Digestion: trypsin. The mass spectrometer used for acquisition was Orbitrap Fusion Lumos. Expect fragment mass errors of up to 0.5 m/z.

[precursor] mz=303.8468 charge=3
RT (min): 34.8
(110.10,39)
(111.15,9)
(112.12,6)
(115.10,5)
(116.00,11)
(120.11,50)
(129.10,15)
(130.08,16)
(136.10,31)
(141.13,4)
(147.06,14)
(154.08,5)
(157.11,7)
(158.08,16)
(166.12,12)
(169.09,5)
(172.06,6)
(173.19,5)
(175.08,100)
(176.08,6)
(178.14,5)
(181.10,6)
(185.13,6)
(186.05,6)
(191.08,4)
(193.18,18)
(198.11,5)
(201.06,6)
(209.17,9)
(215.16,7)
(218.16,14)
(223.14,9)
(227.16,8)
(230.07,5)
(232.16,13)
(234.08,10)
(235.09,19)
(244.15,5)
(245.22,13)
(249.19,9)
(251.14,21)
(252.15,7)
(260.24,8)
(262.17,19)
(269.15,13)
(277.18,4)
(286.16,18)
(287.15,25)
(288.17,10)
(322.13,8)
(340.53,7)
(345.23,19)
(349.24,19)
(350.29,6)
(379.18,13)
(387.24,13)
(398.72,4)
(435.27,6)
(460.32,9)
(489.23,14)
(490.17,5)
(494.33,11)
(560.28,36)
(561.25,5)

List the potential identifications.
VLHANISR (very strong)

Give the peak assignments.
{"110.10": "imm(H)", "158.08": "y1-NH3", "175.08": "y1", "185.13": "a2", "244.15": "y2-H2O", "245.22": "y4^2", "262.17": "y2", "349.24": "y6^2", "489.23": "y4", "490.17": "y4 M+1", "560.28": "y5", "561.25": "y5 M+1"}

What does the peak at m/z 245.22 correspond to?
m/z 245.22 corresponds to y4^2, i.e. the last 4 residues (NISR), charge 2+.

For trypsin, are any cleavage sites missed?
Zero.